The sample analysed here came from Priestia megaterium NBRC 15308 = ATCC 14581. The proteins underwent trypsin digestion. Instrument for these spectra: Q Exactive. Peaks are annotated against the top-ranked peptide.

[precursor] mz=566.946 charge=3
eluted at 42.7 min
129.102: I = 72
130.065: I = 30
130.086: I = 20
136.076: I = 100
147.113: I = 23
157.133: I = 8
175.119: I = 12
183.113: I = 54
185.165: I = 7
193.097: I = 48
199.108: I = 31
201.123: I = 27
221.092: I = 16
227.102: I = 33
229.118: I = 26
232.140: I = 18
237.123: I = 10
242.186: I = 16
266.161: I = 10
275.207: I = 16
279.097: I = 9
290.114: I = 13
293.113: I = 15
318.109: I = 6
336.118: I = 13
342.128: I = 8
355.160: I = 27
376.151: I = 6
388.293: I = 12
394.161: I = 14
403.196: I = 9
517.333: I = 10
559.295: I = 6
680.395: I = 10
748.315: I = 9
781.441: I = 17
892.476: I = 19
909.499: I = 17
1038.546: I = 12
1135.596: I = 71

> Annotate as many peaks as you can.
y1-H2O (129.102), y1-NH3 (130.086), Y immonium (136.076), y1 (147.113), int GY-CO (193.097), int PE-CO (199.108), a2 (201.123), int GY (221.092), int PE (227.102), b2 (229.118), int LK (242.186), y2 (275.207), int YD (279.097), int YE (293.113), int DGY (336.118), int DPE (342.128), int PEQ (355.160), int YDP (376.151), y3 (388.293), int TYE (394.161), y4 (517.333), y9-H2O 2+ (559.295), y5 (680.395), int PEQTYE (748.315), y6 (781.441), y7-NH3 (892.476), y7 (909.499), y8 (1038.546), y9 (1135.596)

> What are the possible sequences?
LDGYDPEQTYELKK 0.99

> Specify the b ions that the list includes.
b2.